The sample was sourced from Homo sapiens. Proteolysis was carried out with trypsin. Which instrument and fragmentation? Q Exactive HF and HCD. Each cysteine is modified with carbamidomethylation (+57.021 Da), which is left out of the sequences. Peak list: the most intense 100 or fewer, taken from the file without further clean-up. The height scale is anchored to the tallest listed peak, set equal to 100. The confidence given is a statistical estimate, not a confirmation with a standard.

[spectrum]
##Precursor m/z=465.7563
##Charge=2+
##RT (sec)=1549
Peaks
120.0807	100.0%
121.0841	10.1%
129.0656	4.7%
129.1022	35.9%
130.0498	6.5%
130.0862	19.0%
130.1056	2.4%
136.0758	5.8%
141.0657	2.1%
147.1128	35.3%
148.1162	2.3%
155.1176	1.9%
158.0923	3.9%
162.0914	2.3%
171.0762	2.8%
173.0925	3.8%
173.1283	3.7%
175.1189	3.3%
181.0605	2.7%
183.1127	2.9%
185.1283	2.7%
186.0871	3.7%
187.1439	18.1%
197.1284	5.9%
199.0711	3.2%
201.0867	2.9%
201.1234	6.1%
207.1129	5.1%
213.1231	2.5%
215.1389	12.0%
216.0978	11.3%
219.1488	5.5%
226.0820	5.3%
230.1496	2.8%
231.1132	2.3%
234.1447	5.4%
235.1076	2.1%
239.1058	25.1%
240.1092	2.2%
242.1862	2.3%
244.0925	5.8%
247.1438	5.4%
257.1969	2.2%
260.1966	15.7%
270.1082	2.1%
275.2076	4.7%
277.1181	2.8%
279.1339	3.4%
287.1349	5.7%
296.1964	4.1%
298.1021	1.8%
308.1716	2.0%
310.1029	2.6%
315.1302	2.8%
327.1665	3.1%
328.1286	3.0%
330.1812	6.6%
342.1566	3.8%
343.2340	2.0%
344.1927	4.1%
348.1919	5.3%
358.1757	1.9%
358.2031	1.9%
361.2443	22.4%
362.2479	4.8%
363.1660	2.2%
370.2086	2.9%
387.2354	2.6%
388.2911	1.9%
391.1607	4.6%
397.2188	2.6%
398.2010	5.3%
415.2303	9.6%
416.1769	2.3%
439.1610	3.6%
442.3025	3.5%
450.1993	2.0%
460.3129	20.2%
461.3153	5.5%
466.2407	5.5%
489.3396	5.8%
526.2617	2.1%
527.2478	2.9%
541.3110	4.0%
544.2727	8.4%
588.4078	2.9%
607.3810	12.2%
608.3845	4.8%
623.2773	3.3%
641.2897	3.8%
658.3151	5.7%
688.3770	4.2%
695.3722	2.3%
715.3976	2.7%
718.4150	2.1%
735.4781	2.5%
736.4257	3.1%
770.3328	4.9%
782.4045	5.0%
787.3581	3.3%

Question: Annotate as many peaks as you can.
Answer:
mz,ion
147.1128,y1 +K
234.1447,y2 +S
541.3110,y5 +GHL
688.3770,y6 +F
129.1022,y1-H2O
130.0862,y1-NH3
215.1389,a2
308.1716,int GHL
342.1566,int FGH
120.0807,Imm-F
121.0841,Imm-F M+1
130.1056,y1-H2O M+1
148.1162,y1 M+1

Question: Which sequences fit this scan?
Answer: ELFGHLSK 0.98
Likely co-fragmented peptide: TNAENEFVTIKK (3+, m/z 465.25): b2 216.0978, y2 275.2076, b3 287.1349, y3 388.2911, b4 416.1769, y4 489.3396, y5 588.4078, y6 735.4781